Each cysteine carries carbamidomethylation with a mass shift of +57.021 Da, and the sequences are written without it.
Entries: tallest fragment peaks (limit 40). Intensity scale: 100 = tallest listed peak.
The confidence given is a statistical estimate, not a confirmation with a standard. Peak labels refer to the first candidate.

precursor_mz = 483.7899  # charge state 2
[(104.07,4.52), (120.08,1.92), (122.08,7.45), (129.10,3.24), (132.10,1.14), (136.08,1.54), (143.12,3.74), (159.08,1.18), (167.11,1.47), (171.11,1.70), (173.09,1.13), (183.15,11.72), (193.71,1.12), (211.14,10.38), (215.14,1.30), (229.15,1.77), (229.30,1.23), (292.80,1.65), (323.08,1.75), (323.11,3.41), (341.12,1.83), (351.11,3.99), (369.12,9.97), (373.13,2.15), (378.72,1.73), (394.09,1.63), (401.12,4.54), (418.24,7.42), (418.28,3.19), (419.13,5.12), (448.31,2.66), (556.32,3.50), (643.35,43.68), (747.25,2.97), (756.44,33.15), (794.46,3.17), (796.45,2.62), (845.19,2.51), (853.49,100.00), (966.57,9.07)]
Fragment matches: y1 +L (132.10), y2 +P (229.15), y5 +GRN (556.32), y6 +S (643.35), y7 +L (756.44), y7(2+) (378.72), y8 +P (853.49), b2 +IP (211.14), b8(2+) (418.24), a2 (183.15), p (966.57)
Peptide matches:
1. IPLSGRNPL: almost certain
PTMs: none | Molecular formula: C43H75N13O12 | Precursor error: -0.6 ppm | Cleavages seen: 6 of 8 | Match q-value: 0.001 | Organism: Homo sapiens

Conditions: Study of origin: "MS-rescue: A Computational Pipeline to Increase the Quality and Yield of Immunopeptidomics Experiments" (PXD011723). The sample was obtained from Homo sapiens. These peptides were analyzed without prior protease digestion. Instrument of acquisition: Orbitrap Fusion Lumos.